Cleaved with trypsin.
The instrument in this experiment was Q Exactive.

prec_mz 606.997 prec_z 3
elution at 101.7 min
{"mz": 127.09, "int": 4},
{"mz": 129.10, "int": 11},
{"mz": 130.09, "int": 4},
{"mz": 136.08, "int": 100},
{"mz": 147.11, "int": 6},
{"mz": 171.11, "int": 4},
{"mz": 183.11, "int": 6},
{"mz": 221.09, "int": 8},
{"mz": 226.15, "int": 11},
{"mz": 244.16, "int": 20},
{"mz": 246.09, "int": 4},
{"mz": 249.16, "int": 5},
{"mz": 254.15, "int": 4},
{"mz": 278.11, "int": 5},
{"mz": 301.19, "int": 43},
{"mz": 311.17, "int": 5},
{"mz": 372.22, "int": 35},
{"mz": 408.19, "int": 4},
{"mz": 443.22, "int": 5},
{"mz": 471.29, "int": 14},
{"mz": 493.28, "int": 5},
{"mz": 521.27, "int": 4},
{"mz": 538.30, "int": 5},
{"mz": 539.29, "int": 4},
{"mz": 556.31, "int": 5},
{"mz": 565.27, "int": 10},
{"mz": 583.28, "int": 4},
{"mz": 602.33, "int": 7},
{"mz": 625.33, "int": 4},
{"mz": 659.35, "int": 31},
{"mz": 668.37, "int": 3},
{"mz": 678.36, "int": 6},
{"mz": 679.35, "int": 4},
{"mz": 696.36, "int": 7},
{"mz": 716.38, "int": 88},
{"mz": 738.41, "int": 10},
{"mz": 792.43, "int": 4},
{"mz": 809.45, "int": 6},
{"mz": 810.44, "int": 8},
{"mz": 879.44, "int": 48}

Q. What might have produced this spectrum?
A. LGANSLLSAIYGGMVAGPK
Assignment confidence: confident

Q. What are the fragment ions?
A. 136.08 -> imm Y | 716.38 -> y8 | 879.44 -> y9 | 301.19 -> y3 | 372.22 -> y4 | 659.35 -> y7 | 244.16 -> y2 | 471.29 -> y5 | 129.10 -> y1-H2O | 226.15 -> y2-H2O | 738.41 -> b8-H2O | 810.44 -> b9-NH3 | 221.09 -> internal YG | 602.33 -> y6 | 809.45 -> b9-H2O | 147.11 -> y1 | 556.31 -> b6 | 538.30 -> b6-H2O | 278.11 -> internal YGG | 443.22 -> b5 | 130.09 -> y1-NH3 | 171.11 -> b2 | 246.09 -> internal GGM | 539.29 -> b6-NH3

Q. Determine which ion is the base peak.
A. The peak at m/z 136.08 comes from imm Y, that is, the immonium ion of tyrosine.

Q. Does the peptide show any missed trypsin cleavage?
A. None.